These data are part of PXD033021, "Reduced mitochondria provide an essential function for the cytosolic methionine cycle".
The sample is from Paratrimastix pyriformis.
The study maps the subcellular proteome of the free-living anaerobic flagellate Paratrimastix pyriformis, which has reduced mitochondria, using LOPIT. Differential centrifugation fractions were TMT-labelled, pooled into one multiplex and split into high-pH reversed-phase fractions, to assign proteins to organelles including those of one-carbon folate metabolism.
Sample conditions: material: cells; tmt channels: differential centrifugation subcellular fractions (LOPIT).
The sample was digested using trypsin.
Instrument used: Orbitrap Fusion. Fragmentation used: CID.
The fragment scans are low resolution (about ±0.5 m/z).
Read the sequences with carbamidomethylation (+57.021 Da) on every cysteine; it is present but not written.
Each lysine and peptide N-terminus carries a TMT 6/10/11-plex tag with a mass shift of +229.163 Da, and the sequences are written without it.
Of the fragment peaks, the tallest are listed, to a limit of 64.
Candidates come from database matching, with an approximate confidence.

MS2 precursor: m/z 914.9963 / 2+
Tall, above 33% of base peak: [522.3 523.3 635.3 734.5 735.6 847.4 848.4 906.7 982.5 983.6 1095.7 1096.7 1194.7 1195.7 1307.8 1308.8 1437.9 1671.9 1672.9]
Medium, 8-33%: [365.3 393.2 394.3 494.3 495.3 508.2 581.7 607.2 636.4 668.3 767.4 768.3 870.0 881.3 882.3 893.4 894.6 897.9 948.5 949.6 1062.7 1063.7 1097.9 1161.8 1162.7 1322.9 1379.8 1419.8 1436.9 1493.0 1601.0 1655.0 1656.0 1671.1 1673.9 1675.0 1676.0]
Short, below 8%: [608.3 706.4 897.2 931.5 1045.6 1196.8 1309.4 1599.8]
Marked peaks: {"y4+": 508.2, "y5+ +C": 668.3, "y6+ +V": 767.4, "y7+ +N": 881.3, "y8+ +T": 982.5, "y9+ +L": 1095.7, "y10+ +V": 1194.7, "y11+ +I": 1307.8, "y12+ +E": 1436.9, "b1+ +Y": 393.2, "b2+ +E": 522.3, "b3+ +I": 635.3, "b4+ +V": 734.5, "b5+ +L": 847.4, "b6+ +T": 948.5, "b7+ +N": 1062.7, "b8+ +V": 1161.8, "b12+": 1655.0, "y12-NH3+": 1419.8, "b6-NH3+": 931.5, "b7-NH3+": 1045.6, "a1+": 365.3, "a2+": 494.3, "a3+": 607.2, "a4+": 706.4, "b2+ 13C": 523.3, "b3+ 13C": 636.4, "b4+ 13C": 735.6, "b12+ 13C": 1656.0}
Candidate: YEIVLTNVCGLYR (firm, 99%)
Calculated mass: 1827.9756 Da; Error: +1.3 ppm; Intensity explained: 49%; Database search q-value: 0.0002; Measured neutral mass: 1827.978 Da